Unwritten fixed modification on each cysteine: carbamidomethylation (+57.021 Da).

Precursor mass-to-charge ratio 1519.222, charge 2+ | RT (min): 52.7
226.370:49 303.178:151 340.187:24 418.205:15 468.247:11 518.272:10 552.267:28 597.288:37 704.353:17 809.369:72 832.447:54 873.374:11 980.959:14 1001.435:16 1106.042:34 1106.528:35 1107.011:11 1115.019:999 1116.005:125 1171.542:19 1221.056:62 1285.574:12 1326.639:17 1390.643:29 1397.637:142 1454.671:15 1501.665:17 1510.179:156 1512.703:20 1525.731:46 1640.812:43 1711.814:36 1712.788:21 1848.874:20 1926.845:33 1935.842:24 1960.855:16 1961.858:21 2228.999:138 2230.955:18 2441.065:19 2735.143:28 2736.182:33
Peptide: EGAPIEPDPPVSHWKPEAVQYYEDGAR
Estimated confidence: high, 99%
Alternatives: none found
Modifications: none
Formula: C137H197N35O44
Monoisotopic mass: 3036.4254 Da
Explained intensity: 30%
Backbone bonds with an ion: 12 of 26
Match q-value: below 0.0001
Measured neutral mass: 3036.429 Da
Order not shown by the fragments: E1-I5, P7-D8, P9-S12, P16-E17, A18-V19, Y21-E23, G25-R27
Peak identities: y3 = 303.178; y12 = 1397.637; b8 = 809.369; y13 = 1525.731; b15 = 1640.812; b6 = 597.288; y14 = 1711.814; y19-NH3^2+ = 1106.528; y19-H2O^2+ = 1106.042; internal-PIEPD = 552.267; internal-PIE = 340.187; b14 = 1512.703; y15 = 1848.874; y10 = 1171.542; b13 = 1326.639; internal-PPVSHW = 704.353; y8 = 1001.435; y4 = 418.205; y7 = 873.374; b5 = 468.247; internal-PPVSH = 518.272

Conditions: Material from Homo sapiens was analysed. Conditions of this sample: strain: MCF7; material: cells; extract: pan-14-3-3 immunoprecipitation. The sample was digested using trypsin. Fragment spectra were generated by HCD and measured on Orbitrap Exploris 480.